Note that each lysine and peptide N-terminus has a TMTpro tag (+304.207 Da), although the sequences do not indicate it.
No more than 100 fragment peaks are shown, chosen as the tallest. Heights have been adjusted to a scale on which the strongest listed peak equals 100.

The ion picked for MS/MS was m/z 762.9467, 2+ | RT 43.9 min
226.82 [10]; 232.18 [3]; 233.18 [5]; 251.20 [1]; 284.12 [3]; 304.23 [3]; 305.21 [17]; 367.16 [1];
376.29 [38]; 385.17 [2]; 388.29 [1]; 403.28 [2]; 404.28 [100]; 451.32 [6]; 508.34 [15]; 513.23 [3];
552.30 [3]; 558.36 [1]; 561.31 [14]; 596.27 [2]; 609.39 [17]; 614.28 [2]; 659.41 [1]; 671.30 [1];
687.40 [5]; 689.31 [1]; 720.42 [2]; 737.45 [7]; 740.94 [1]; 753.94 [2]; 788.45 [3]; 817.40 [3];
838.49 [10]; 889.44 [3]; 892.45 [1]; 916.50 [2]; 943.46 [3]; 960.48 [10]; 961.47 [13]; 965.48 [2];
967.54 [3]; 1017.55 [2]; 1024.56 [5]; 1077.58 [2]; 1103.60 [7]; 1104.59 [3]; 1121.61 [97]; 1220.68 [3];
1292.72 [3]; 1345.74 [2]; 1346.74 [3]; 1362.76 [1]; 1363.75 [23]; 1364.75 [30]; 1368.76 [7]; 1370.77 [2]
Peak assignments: 284.12 internal-PGE | 305.21 tag ion | 376.29 a1 | 385.17 internal-PGET | 404.28 b1 | 451.32 y1 | 508.34 y2 | 513.23 internal-PGETQ | 552.30 y8-H2O(2+) | 558.36 b3 | 561.31 y8(2+) | 609.39 y3 | 614.28 internal-PGETQT | 659.41 a4 | 687.40 b4 | 720.42 y4-NH3 | 737.45 y4 | 753.94 prec-H2O(2+) | 788.45 b5 | 838.49 y5 | 916.50 b6 | 967.54 y6 | 1017.55 b7 | 1024.56 y7 | 1103.60 y8-H2O | 1104.59 y8-NH3 | 1121.61 y8
Best hit: VPGETQTGK
Conf.: 0.99
Other possibilities: none
Mods: only the fixed ones
Calculated monoisotopic mass: 1523.8805 Da
Precursor error: -1.1 ppm
Explained intensity: 72%
Bonds covered: 8 of 8
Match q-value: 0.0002
Stretches of unproven order: none

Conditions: Protease: trypsin. Source instrument: Orbitrap Fusion Lumos.